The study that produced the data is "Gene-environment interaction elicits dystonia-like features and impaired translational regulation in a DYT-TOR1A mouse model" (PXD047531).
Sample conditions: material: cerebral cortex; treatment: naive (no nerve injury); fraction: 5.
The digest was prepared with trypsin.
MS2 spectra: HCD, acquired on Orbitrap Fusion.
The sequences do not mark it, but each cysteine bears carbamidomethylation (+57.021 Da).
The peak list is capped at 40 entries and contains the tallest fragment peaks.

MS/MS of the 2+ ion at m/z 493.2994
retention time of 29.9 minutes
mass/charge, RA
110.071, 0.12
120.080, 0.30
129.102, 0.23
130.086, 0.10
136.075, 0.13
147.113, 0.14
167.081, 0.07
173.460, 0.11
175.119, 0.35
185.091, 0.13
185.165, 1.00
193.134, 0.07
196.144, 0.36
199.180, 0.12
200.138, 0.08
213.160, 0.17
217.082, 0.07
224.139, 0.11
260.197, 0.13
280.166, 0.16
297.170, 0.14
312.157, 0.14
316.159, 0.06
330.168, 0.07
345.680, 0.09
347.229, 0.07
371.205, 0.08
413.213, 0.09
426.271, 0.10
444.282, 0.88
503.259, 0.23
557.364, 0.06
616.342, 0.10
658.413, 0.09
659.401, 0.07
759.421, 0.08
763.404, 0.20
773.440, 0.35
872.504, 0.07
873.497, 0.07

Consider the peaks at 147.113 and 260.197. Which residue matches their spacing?
The residue matching the gap of 113.084 is leucine or isoleucine (L/I), residue mass 113.084.

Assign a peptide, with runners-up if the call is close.
LVDTLPSIK (99%)

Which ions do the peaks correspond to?
* 147.113 = y1
* 260.197 = y2
* 347.229 = y3
* 444.282 = y4
* 557.364 = y5
* 658.413 = y6
* 773.440 = y7
* 872.504 = y8
* 213.160 = b2
* 129.102 = y1-18
* 130.086 = y1-17
* 426.271 = y4-18
* 185.165 = a2
* 167.081 = PS-18 internal
* 185.091 = PS internal
* 217.082 = DT internal
* 312.157 = DTL-18 internal
* 330.168 = DTL internal

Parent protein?
Carbonic anhydrase 5B, mitochondrial (Ca5b, Q9QZA0), residues 196 to 204.

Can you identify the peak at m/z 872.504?
The peak at m/z 872.504 is assigned to y8, which represents the last 8 residues (VDTLPSIK), charge 1+.